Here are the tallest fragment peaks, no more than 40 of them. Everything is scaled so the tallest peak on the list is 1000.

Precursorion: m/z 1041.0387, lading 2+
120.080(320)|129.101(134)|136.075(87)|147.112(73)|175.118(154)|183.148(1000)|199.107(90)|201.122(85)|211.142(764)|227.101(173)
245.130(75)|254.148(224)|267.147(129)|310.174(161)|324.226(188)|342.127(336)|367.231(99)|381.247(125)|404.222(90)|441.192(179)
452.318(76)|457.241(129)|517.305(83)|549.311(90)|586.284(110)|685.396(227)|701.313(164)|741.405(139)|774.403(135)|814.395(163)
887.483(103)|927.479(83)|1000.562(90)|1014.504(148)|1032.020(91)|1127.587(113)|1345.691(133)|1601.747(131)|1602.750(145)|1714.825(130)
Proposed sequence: GVPILSEEELSLLDEFYK [0.99]
PTMs: none | Elemental formula: C96H149N19O32 | Precursor error: +0.6 ppm | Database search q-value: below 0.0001 | From protein: Caprin-1 (Caprin1, Q60865) | Residues: 172-189 | Species: Mus musculus | Measured neutral mass: 2080.063 Da
Identified fragments: 120.08 = Imm-F, 254.15 = b3, 324.23 = int. PIL, 701.31 = y5, 814.40 = y6, 310.17 = y2, 1014.50 = y8, 1602.75 = y13 13C, 129.10 = a2, 1601.75 = y13, 1714.83 = y14, 457.24 = y3, 1127.59 = y9, 586.28 = y4, 367.23 = b4, 1032.02 = precursor-H2O^2+, 136.08 = Imm-Y, 927.48 = y7, 147.11 = y1

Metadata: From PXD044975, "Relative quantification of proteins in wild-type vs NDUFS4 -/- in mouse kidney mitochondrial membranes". Material from Mus musculus was analysed. Recorded for this sample: material: kidney mitochondrial membranes; genotype: Ndufs4 knockout (-/-); health: Leigh syndrome model; time: age 4-5 weeks. Digestion: trypsin. Run on Q Exactive HF, fragmented with HCD.